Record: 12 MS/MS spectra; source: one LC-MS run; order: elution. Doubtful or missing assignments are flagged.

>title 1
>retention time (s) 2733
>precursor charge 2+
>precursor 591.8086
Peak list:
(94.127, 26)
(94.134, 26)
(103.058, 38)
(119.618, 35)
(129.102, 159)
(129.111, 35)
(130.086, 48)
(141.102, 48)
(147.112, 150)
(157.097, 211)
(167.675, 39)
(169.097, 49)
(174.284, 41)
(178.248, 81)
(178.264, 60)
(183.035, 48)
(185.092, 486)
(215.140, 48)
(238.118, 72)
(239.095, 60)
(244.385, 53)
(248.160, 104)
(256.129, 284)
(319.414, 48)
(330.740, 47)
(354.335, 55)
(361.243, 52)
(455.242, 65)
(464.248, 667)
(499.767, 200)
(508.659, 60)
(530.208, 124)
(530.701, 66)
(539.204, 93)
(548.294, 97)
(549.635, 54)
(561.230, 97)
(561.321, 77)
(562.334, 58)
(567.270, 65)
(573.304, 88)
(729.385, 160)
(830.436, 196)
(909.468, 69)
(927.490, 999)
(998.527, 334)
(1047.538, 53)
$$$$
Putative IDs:
  SPAPTGSHSLTK [secure, 99%]
Peaks accounted for: 147.112 y(1) +K | 248.160 y(2) +T | 361.243 y(3) +L | 729.385 y(7) | 830.436 y(8) +T | 927.490 y(9) +P | 464.248 y(9)(2+) | 998.527 y(10) +A | 499.767 y(10)(2+) | 548.294 y(11)(2+) +P | 185.092 b(2) +SP | 256.129 b(3) +A | 129.102 y(1)-H2O | 130.086 y(1)-NH3 | 909.468 y(9)-H2O | 455.242 y(9)-H2O(2+) | 238.118 b(3)-H2O | 157.097 a(2) | 141.102 PA-CO internal | 169.097 PA internal | 215.140 LT internal

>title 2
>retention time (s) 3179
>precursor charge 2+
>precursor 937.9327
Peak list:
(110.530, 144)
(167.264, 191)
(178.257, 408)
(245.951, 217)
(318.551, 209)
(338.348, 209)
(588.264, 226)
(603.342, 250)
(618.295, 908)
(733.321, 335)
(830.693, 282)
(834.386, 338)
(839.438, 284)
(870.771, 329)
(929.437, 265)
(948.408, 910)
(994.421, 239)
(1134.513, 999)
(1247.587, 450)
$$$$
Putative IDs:
  TPSNNNISVNTN[+0.9840]GGSNAGR [probable, 90%]
Peaks accounted for: 618.295 y(7) | 733.321 y(8) +N[+0.9840] | 948.408 y(10) +NT | 1134.513 y(12) +SV | 1247.587 y(13) +I

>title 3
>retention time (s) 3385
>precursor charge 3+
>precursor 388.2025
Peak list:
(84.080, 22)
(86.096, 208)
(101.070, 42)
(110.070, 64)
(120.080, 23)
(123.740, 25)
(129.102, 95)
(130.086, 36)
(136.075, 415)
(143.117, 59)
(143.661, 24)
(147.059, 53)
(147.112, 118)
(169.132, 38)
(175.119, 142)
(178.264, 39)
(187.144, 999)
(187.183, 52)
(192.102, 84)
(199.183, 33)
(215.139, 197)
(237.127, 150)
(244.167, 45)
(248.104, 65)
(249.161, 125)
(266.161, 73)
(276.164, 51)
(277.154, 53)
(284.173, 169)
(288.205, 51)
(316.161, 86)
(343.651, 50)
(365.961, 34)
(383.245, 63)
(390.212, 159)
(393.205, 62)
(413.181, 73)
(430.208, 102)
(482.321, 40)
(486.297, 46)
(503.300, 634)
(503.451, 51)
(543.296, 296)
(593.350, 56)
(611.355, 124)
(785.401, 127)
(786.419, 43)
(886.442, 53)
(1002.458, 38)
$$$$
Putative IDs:
  LYTC[+71.0371]EVVHK [probable, 90%]
Peaks accounted for: 147.112 y(1) +K | 284.173 y(2) +H | 383.245 y(3) +V | 611.355 y(5) +EV | 785.401 y(6) +C[+71.0371] | 393.205 y(6)(2+) | 886.442 y(7) +T | 277.154 b(2) +LY | 129.102 y(1)-H2O | 130.086 y(1)-NH3 | 266.161 y(2)-H2O | 593.350 y(5)-H2O | 249.161 a(2) | 84.080 immonium K-NH3 | 86.096 immonium L/I | 110.070 immonium H | 136.075 immonium Y

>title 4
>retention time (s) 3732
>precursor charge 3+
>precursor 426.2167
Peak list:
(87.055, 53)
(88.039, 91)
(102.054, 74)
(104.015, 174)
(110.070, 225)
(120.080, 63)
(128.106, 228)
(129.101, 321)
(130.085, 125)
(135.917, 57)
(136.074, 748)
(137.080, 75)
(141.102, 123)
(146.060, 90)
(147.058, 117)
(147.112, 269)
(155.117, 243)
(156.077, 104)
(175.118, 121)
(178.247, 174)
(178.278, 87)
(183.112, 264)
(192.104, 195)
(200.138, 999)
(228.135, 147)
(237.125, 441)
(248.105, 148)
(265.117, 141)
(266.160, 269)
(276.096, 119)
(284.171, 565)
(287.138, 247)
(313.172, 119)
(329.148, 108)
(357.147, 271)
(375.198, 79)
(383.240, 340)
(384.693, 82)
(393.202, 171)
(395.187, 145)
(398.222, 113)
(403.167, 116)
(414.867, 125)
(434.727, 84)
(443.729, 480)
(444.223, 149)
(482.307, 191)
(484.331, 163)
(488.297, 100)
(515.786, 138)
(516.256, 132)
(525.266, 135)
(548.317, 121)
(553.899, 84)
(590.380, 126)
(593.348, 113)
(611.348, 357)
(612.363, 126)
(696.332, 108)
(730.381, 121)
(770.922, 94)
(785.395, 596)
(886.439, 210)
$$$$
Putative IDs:
  NLYTC[+71.0371]EVVHK [probable, 90%]
Peaks accounted for: 147.112 y(1) +K | 284.171 y(2) +H | 383.240 y(3) +V | 482.307 y(4) +V | 611.348 y(5) +E | 785.395 y(6) +C[+71.0371] | 393.202 y(6)(2+) | 886.439 y(7) +T | 443.729 y(7)(2+) | 525.266 y(8)(2+) +Y | 228.135 b(2) +NL | 129.101 y(1)-H2O | 130.085 y(1)-NH3 | 266.160 y(2)-H2O | 593.348 y(5)-H2O | 384.693 y(6)-NH3(2+) | 434.727 y(7)-H2O(2+) | 516.256 y(8)-H2O(2+) | 87.055 a(1) | 200.138 a(2) | 265.117 YT internal | 403.167 C[+71.0371]EV internal | 102.054 immonium E | 110.070 immonium H | 136.074 immonium Y | 137.080 immonium Y+i

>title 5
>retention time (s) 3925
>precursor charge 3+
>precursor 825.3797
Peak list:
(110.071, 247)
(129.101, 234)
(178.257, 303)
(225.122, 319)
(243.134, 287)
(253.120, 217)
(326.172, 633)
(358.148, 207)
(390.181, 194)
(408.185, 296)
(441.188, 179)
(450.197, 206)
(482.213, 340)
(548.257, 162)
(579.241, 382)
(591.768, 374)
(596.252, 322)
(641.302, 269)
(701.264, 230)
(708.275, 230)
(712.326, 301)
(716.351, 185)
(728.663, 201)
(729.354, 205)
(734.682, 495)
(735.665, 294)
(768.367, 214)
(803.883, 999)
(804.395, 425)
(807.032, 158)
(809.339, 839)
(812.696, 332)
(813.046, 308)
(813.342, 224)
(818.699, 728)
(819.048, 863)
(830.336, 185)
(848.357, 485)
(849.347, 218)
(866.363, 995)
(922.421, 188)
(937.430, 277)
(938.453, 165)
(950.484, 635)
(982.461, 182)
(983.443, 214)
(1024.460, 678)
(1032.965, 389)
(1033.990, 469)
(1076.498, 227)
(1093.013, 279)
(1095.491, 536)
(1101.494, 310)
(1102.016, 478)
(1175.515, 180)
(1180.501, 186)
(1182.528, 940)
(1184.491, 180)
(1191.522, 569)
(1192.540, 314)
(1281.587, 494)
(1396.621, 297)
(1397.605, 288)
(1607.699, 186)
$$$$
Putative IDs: unknown

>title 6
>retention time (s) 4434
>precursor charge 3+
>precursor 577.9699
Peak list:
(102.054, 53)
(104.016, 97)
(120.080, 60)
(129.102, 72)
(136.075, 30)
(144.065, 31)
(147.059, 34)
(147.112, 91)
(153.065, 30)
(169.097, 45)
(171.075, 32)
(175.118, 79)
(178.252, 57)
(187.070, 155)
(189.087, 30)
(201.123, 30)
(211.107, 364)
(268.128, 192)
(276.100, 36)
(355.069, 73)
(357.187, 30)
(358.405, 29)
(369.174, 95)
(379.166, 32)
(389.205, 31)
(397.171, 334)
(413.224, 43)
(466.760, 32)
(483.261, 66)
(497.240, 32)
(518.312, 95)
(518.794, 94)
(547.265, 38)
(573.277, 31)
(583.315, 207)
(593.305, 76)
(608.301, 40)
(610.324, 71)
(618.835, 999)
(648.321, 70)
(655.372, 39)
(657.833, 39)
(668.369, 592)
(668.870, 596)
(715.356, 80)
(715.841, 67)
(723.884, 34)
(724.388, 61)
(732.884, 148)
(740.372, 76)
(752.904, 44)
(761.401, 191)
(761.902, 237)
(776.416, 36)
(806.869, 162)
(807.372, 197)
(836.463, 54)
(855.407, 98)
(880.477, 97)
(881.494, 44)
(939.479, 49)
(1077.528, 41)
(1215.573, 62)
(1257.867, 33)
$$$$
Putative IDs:
  LN[-17.0265]GEVAERPQHLVMR [favoured, 75%]
Peaks accounted for: 175.118 y(1) +R | 518.312 y(4) +LVM | 655.372 y(5) +H | 880.477 y(7) +PQ | 518.794 y(8)(2+) +R | 583.315 y(9)(2+) +E | 618.835 y(10)(2+) +A | 668.369 y(11)(2+) +V | 732.884 y(12)(2+) +E | 761.401 y(13)(2+) +G | 211.107 b(2) +LN[-17.0265] | 268.128 b(3) +G | 397.171 b(4) +E | 1077.528 b(10) | 610.324 y(10)-NH3(2+) | 723.884 y(12)-H2O(2+) | 369.174 a(4) | 187.070 GE internal | 357.187 AER internal | 102.054 immonium E | 668.870 y(11)(2+)+i | 761.902 y(13)(2+)+i

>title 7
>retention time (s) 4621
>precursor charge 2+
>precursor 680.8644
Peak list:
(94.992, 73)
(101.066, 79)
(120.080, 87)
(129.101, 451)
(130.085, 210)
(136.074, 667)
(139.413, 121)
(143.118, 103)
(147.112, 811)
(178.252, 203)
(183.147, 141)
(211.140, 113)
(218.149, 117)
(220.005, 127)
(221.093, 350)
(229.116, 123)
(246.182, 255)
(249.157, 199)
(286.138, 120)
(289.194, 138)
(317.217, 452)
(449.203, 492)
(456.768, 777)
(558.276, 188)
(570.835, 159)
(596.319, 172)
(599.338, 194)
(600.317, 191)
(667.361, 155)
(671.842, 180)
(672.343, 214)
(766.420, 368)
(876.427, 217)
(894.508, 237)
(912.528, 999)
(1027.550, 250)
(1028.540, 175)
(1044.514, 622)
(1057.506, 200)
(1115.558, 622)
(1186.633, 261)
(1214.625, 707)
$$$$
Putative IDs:
  YGLDPNRIDAVK [secure, 99%]
Peaks accounted for: 147.112 y(1) +K | 246.182 y(2) +V | 317.217 y(3) +A | 912.528 y(8) | 456.768 y(8)(2+) | 1027.550 y(9) +D | 599.338 y(11)(2+) +GL | 221.093 b(2) +YG | 449.203 b(4) +LD | 1044.514 b(9) | 1115.558 b(10) +A | 558.276 b(10)(2+) | 1214.625 b(11) +V | 129.101 y(1)-H2O | 130.085 y(1)-NH3 | 894.508 y(8)-H2O | 672.343 precursor-NH3(2+) | 286.138 GLD internal | 596.319 PNRID internal | 136.074 immonium Y

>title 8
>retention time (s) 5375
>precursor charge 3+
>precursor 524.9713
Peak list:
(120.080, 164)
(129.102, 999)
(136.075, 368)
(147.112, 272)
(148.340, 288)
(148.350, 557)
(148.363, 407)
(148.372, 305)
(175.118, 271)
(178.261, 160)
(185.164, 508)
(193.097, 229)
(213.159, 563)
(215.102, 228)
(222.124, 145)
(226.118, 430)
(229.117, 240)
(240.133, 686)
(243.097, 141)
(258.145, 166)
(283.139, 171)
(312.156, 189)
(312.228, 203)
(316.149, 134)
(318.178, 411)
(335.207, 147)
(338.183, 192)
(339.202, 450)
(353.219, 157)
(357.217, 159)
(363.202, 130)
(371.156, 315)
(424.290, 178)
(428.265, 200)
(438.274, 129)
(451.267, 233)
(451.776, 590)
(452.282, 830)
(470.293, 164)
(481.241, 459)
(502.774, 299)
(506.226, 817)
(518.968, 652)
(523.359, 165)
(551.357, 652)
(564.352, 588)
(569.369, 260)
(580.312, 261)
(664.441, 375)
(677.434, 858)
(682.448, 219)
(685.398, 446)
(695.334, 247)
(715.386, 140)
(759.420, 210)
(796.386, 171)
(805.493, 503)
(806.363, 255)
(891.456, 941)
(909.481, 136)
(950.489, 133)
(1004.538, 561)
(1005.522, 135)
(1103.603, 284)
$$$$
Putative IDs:
  EKVIVILT[-18.0106]DVYGNK [uncertain, 60%]
Peaks accounted for: 147.112 y(1) +K | 318.178 y(3) +GN | 481.241 y(4) +Y | 580.312 y(5) +V | 695.334 y(6) +D | 891.456 y(8) +LT[-18.0106] | 1004.538 y(9) +I | 502.774 y(9)(2+) | 1103.603 y(10) +V | 258.145 b(2) +EK | 357.217 b(3) +V | 470.293 b(4) +I | 569.369 b(5) +V | 682.448 b(6) +I | 129.102 y(1)-H2O | 240.133 b(2)-H2O | 339.202 b(3)-H2O | 452.282 b(4)-H2O | 551.357 b(5)-H2O | 664.441 b(6)-H2O | 518.968 precursor-H2O(3+) | 312.156 LT[-18.0106]D internal | 312.228 VIV internal | 136.075 immonium Y

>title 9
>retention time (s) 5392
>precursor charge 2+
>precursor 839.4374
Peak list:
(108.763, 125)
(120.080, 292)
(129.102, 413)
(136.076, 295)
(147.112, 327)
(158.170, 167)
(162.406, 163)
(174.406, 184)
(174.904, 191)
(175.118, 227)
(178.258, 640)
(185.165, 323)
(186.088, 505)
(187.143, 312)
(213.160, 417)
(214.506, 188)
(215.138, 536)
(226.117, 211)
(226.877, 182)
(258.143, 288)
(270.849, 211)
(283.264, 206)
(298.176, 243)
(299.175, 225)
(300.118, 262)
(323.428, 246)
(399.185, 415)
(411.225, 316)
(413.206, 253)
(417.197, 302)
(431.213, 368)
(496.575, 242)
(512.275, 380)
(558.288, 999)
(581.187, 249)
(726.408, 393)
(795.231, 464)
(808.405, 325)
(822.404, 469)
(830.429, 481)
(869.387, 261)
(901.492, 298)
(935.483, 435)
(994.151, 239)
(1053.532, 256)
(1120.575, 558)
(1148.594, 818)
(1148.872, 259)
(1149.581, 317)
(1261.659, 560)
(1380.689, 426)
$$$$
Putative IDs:
  ETSVINVIIEPGEQK with a sodium ion in place of a proton (+21.982 Da); the site is not settled [uncertain, 40%]
Peaks accounted for: 147.112 y(1) +K | 558.288 y(5) | 822.404 y(7) +IE[+21.9819] | 935.483 y(8) +I | 1148.594 y(10) +NV | 1261.659 y(11) +I | 417.197 b(4) | 1120.575 b(10) | 129.102 y(1)-H2O | 258.143 y(2)-NH3 | 300.118 b(3)-H2O | 399.185 b(4)-H2O | 512.275 b(5)-H2O | 830.429 precursor-H2O(2+)

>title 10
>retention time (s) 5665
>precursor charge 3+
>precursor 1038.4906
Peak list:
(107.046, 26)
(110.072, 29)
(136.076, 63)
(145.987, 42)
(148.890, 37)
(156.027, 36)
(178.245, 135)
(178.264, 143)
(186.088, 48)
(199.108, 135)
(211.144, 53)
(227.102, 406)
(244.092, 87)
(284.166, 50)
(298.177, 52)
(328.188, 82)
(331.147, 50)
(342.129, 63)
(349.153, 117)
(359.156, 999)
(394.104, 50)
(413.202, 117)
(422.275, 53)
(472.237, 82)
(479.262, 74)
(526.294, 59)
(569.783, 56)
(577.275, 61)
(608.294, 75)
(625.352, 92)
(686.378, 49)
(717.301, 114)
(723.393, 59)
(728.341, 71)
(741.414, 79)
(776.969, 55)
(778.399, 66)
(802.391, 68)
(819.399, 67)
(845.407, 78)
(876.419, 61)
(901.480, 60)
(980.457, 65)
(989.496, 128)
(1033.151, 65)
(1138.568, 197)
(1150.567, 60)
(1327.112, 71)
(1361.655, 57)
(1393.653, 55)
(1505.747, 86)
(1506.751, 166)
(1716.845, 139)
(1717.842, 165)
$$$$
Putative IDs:
  QGYLGNFVNNEIHYYYPPVKPQGC[+47.9847]HK [outside chance, 35%]
Peaks accounted for: 284.166 y(2) +HK | 717.301 y(6) | 359.156 y(6)(2+) | 845.407 y(7) +K | 1138.568 y(10) +PPV | 569.783 y(10)(2+) | 186.088 b(2) +QG | 349.153 b(3) +Y | 422.275 PPVK internal | 577.275 IHYY internal | 110.072 immonium H | 136.076 immonium Y

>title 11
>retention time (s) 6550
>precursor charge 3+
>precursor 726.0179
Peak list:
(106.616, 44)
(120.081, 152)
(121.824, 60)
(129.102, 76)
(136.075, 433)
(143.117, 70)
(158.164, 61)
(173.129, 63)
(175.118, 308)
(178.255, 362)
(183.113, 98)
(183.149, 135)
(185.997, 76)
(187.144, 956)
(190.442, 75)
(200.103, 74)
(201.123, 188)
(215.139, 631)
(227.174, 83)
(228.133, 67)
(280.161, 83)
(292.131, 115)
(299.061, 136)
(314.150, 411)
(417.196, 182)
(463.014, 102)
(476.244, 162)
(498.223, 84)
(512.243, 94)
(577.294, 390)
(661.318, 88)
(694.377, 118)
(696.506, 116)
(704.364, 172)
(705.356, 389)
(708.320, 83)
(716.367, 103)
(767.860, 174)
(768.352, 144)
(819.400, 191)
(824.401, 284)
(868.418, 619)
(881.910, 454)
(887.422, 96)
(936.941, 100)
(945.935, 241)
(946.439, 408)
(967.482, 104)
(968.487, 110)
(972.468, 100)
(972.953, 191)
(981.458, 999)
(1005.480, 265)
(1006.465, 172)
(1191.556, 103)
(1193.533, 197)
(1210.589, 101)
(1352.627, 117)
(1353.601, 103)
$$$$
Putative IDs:
  TLAQDLEDLSTVYQTVSDR + a sodium ion in place of a proton (+21.982 Da) (site open) [probable, 90%]
Peaks accounted for: 175.118 y(1) +R | 476.244 y(4) +VSD | 577.294 y(5) +T | 705.356 y(6) +Q | 868.418 y(7) +Y | 967.482 y(8) +V | 767.860 y(13)(2+) | 824.401 y(14)(2+) +L | 881.910 y(15)(2+) +D | 945.935 y(16)(2+) +Q | 981.458 y(17)(2+) +A | 215.139 b(2) +TL | 936.941 y(16)-H2O(2+) | 972.468 y(17)-H2O(2+) | 972.953 y(17)-NH3(2+) | 512.243 b(5)-NH3 | 1191.556 b(11)-H2O | 187.144 a(2) | 173.129 LS-CO internal | 183.113 LS-H2O internal | 200.103 AQ internal | 201.123 LS internal | 292.131 YQ internal | 417.196 DLST internal | 136.075 immonium Y | 946.439 y(16)(2+)+i | 968.487 y(8)+i

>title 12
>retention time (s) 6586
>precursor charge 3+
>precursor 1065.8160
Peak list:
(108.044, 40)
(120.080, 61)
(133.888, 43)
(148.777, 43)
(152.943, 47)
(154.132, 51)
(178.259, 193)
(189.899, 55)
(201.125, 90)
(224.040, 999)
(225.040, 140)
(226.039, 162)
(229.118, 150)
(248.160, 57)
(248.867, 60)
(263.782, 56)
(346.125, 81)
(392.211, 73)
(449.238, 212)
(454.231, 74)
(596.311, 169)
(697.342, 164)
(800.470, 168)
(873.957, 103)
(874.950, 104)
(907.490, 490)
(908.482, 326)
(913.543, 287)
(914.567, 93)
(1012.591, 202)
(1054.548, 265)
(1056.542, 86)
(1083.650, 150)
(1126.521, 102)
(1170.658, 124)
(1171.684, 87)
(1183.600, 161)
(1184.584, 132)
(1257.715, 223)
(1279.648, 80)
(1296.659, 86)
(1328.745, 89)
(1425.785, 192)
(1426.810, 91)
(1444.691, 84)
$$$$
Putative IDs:
  SLEPEDFGLYYC[+71.0371]QQHNEYPLTFGSGTK as its M+1 isotope [uncertain, 40%]
  SLEPEDFGLYYC[+71.0371]QQHN[+0.9840]EYPLTFGSGTK [outside chance, 35%]
  SLEPEDFGLYYC[+71.0371]QQ[+0.9840]HNEYPLTFGSGTK [outside chance, 10%]
  SLEPEDFGLYYC[+71.0371]Q[+0.9840]QHNEYPLTFGSGTK [outside chance, 10%]
The extra dalton could be deamidation or an isotope peak.
Peaks accounted for (first sequence): 248.160 y(2) +TK | 392.211 y(4) +SG | 449.238 y(5) +G | 596.311 y(6) +F | 697.342 y(7) +T | 907.490 y(9) +PL | 201.125 b(2) +SL | 120.080 immonium F

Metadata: Sample details: organism: Saccharomyces cerevisiae. Proteins were proteolysed with trypsin. For these spectra the fragmentation method was HCD.